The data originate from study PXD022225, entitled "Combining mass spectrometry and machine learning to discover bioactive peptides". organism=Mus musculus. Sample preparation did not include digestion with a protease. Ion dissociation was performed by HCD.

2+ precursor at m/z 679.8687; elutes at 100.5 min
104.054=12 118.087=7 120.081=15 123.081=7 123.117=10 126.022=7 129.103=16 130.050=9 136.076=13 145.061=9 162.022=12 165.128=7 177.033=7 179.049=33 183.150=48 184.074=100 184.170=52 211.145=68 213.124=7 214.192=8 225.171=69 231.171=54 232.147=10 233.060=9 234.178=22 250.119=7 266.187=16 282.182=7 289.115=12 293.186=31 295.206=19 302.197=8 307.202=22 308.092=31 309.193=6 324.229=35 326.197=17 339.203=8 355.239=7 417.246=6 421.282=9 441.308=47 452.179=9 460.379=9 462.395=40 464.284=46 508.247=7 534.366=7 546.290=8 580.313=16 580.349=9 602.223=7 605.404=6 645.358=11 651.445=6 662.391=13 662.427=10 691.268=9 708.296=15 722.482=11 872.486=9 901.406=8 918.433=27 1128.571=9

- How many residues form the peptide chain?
  Residues: 13.

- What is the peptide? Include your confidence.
  SSNYGQAPLPLLV
Match confidence: 99%

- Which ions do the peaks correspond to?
  118.087 [y1]; 136.076 [immonium Y]; 231.171 [y2]; 289.115 [b3]; 441.308 [y4]; 452.179 [b4]; 651.445 [y6]; 691.268 [b7-NH3]; 708.296 [b7]; 722.482 [y7]; 901.406 [b9-NH3]; 918.433 [b9]; 1128.571 [b11]

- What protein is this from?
  Vitamin D-binding protein (Gc, P21614), residues 164 to 176.